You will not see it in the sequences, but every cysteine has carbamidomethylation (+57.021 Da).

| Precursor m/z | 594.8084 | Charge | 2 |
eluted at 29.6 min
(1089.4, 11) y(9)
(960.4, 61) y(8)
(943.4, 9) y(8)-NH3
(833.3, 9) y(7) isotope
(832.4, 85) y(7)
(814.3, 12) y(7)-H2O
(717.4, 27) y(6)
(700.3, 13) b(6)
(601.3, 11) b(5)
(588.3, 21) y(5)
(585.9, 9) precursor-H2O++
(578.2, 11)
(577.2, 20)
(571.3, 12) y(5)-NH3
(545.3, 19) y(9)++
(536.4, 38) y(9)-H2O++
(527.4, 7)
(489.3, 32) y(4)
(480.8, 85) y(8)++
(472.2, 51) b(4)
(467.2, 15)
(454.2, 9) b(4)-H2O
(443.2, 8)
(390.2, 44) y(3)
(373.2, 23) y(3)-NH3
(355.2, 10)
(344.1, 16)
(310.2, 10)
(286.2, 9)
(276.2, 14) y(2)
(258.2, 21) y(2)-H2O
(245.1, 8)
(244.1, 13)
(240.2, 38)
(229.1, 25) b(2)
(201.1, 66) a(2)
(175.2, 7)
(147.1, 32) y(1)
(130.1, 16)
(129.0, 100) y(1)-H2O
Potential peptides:
#1 VEKDEVVNEK (99%)
Molecular formula: C50H85N13O20 | Theoretical neutral mass: 1187.6034 Da | Share of listed intensity explained: 82% | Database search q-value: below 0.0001 | Source protein: Uncharacterized protein (SPN3US_0175, G5DER8) | Neutral mass: 1187.602 Da

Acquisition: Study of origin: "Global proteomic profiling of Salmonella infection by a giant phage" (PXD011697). Species sampled: Salmonella phage SPN3US. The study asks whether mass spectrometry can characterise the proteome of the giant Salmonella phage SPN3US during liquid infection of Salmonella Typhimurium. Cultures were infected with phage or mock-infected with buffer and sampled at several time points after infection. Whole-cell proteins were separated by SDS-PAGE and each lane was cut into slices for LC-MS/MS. Sample conditions: material: cells; medium: M9CA medium with glucose. Digestion: trypsin. The instrument used was Orbitrap Fusion Lumos. Fragment m/z values are accurate only to about 0.5.